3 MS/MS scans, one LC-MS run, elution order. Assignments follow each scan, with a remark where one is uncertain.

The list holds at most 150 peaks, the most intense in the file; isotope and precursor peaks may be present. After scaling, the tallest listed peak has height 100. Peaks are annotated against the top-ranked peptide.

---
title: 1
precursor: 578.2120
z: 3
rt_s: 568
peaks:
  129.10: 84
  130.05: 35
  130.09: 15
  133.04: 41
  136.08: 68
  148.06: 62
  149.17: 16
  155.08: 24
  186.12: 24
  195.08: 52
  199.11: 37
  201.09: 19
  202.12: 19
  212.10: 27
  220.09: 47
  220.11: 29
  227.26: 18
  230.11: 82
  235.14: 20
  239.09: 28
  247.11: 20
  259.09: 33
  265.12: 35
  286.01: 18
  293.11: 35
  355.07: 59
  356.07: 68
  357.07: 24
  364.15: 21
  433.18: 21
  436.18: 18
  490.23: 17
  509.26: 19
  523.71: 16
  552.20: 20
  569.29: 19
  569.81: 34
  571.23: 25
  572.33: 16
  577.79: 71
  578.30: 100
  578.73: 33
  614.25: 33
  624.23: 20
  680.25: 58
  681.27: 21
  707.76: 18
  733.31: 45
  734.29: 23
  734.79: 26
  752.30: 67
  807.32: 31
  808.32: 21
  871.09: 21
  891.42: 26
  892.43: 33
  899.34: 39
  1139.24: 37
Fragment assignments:
ion	m/z
y(1)-H2O	129.10
b(5)	680.25
y(6)	733.31
imm C(cam)	133.04
b(1)	186.12
b(3)	433.18
y(3)	436.18
y(1)-NH3	130.09
Best match: (cam)-KSC(cam)C(cam)SC(cam)C(cam)PAEC(cam)EK
Confidence in the match: 30%
Close rivals: K(cam)SC(cam)C(cam)SC(cam)C(cam)PAEC(cam)EK, probability 5%; something unlisted, probability 65%
The site of the modification is ambiguous.

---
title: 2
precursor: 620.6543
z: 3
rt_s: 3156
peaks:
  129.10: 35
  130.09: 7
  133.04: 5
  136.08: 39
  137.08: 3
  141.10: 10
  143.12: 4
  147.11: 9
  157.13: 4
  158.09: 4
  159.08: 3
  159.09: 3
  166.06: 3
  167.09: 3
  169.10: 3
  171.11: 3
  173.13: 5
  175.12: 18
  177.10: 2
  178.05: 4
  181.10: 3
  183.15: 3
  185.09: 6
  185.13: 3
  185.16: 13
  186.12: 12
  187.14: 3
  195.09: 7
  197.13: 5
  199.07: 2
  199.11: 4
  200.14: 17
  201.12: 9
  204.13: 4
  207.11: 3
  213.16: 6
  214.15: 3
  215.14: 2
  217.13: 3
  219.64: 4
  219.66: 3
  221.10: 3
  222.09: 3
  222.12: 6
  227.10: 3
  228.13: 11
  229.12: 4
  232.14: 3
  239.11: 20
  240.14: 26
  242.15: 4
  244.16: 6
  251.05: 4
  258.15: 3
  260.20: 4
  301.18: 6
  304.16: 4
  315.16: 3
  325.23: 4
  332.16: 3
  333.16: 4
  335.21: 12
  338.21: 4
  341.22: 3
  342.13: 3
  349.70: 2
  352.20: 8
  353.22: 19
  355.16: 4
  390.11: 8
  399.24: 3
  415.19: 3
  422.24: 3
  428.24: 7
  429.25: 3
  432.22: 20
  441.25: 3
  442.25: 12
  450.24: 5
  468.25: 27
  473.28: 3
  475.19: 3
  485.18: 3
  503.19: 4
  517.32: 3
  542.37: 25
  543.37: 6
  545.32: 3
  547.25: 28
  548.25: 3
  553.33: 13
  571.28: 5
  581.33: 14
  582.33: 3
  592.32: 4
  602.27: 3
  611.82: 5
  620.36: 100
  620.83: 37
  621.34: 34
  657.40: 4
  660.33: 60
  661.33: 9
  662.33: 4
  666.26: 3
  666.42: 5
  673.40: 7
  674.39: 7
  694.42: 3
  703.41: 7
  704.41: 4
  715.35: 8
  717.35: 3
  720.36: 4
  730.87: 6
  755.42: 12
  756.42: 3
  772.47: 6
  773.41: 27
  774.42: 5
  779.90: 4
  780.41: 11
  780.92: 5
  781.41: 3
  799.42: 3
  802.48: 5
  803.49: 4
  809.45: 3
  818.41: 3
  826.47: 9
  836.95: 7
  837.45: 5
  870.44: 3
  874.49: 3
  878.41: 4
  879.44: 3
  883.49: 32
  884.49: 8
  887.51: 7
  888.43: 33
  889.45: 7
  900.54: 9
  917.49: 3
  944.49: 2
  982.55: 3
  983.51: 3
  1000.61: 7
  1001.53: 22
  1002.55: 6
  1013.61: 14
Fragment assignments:
ion	m/z
imm Y	136.08
y(1)-H2O	129.10
y(7)	883.49
y(4)	542.37
a(2)	185.16
y(7)²⁺	442.25
y(1)	147.11
y(7) M+1	884.49
b(7)	715.35
y(1)-NH3	130.09
b(2)	213.16
y(4) M+1	543.37
imm C(cam)	133.04
y(5)	657.40
b(8)	878.41
y(2)	260.20
imm Y M+1	137.08
b(6)	602.27
y(8)	982.55
Best match: VLC(cam)GGDIYVPEDPK(cam)LK
Confidence in the match: 75%
Close rivals: something unlisted, probability 25%

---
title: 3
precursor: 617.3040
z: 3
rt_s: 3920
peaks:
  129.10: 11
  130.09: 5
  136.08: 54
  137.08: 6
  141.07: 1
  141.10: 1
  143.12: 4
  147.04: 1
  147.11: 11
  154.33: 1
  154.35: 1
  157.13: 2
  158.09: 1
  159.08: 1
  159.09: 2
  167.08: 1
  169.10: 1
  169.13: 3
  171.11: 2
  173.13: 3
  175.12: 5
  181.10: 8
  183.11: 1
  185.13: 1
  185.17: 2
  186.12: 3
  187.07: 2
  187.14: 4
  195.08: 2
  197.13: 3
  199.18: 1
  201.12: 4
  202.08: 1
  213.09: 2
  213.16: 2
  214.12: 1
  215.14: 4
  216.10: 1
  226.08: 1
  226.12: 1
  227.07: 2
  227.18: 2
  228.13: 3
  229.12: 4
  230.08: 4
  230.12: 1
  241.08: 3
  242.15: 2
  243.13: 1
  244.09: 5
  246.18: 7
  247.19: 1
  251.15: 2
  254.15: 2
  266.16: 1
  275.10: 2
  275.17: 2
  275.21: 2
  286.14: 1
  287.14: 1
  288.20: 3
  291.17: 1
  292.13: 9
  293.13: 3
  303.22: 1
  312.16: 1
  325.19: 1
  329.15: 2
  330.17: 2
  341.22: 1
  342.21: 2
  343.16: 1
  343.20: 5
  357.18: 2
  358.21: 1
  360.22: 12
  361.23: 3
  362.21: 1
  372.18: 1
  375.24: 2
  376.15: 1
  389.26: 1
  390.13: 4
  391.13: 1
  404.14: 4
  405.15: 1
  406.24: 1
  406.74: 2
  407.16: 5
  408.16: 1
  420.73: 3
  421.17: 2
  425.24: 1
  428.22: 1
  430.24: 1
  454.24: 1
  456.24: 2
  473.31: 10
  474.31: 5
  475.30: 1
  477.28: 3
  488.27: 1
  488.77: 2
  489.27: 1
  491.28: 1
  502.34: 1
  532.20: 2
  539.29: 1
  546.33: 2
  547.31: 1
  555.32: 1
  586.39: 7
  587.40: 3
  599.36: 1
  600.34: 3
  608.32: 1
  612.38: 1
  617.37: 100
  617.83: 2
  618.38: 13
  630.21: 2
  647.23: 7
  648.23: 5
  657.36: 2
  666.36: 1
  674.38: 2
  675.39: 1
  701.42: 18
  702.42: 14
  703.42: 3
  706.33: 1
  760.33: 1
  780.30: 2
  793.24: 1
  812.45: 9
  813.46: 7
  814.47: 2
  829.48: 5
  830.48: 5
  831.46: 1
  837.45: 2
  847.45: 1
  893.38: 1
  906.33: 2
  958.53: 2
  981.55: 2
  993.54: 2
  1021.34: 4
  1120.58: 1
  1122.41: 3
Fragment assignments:
ion	m/z
imm Y	136.08
y(1)	147.11
y(1)-H2O	129.10
imm Y M+1	137.08
y(1)-NH3	130.09
b(2)	230.08
y(2)-H2O	186.12
y(6)	546.33
b(3)	329.15
y(7)-NH3	657.36
y(8)	837.45
y(7)	674.38
y(3)	291.17
int(ASG)	216.10
a(2)	202.08
y(4)	362.21
b(4)	428.22
y(7) M+1	675.39
Best match: (cam)-GDVVNQDDLYQALASGK
Confidence in the match: 40%
Close rivals: something unlisted, probability 60%

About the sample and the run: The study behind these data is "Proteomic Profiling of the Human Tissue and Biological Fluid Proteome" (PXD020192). Organism of origin: Homo sapiens. Experimental condition: material: medulla oblongata; clinical group: normal. Digest: trypsin. Spectra were recorded on Q Exactive HF using HCD fragmentation.